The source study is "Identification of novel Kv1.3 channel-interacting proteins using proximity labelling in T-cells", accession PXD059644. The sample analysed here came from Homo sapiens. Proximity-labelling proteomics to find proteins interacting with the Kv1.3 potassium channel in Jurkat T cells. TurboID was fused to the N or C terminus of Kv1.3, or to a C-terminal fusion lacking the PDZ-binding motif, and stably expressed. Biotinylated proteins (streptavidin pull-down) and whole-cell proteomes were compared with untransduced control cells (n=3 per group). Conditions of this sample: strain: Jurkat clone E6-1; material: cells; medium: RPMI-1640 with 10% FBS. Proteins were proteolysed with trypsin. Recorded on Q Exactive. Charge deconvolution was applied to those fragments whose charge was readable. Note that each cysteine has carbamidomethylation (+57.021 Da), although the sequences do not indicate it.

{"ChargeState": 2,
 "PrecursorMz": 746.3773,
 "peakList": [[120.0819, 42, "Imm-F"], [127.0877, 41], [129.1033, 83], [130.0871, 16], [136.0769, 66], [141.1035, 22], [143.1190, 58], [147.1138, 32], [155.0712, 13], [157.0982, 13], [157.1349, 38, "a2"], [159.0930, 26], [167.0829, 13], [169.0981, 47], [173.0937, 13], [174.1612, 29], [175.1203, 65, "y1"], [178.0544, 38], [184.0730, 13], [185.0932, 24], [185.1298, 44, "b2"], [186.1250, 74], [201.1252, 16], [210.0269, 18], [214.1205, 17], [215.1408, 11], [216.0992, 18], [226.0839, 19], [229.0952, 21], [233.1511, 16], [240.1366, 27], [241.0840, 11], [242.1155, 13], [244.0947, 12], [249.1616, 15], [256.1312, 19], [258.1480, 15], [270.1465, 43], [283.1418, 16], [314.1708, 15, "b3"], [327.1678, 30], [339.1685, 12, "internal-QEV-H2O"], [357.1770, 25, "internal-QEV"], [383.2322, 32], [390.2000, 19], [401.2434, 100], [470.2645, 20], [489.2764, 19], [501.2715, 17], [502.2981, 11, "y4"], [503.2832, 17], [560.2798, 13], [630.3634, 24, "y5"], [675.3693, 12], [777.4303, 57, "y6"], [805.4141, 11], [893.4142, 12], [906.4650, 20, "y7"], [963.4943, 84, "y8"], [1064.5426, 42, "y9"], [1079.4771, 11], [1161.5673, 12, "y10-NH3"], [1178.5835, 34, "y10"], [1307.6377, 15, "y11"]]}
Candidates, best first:
* LAENTGEFQEVVR | confident
Intensity explained: 30% | Protein's organism: Homo sapiens